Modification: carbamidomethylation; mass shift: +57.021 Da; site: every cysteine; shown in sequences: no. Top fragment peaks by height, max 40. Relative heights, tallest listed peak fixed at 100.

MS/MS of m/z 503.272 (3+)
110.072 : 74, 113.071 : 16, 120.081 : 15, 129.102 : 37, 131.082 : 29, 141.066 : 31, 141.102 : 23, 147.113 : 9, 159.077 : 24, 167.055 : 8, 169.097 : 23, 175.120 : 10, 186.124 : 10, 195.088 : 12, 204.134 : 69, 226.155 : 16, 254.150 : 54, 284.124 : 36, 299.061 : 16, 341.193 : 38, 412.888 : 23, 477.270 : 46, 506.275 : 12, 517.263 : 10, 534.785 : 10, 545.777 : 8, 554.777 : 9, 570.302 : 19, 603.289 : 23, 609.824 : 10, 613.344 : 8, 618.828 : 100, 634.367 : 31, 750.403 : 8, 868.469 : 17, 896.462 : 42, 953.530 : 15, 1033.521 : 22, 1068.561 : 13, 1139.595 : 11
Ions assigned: 147.113 = y1+ +K; 204.134 = y2+ +G; 341.193 = y3+ +H; 634.367 = y6+ +PPV; 953.530 = y8+ +YR; 477.270 = y8++; 1139.595 = y10+ +AD; 570.302 = y10++; 618.828 = y11++ +P; 412.888 = y11+++; 159.077 = b2+ +GT; 129.102 = y1-H2O+; 186.124 = y2-H2O+; 609.824 = y11-H2O++; 141.066 = b2-H2O+; 254.150 = b3-H2O+; 131.082 = a2+; 141.102 = internal PA-CO; 169.097 = internal PA; 195.088 = internal HG; 284.124 = internal PAD; 603.289 = internal PADYR; 110.072 = immonium H
Assignment: GTLPADYRPPVHGK, probability 0.99
PTMs: none | Theoretical neutral mass: 1506.7943 Da | Explained intensity: 76% | Bonds covered: 8 of 13 | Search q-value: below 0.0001 | From protein: Pentacotripeptide-repeat region of PRORP domain-containing protein (LtaPh_2017200, A0A640KET7) | Protein positions: 46-59 | Observed mass: 1506.794 Da | Order not fixed by the main ion series: G1-T2, A5-D6, Y7-R8, P9-V11

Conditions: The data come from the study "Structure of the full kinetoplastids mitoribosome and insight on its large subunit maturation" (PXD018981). Organisms in this study: Leishmania tarentolae and Trypanosoma cruzi cruzi. Enzymatic digestion was performed using trypsin. These are HCD spectra acquired on Q Exactive.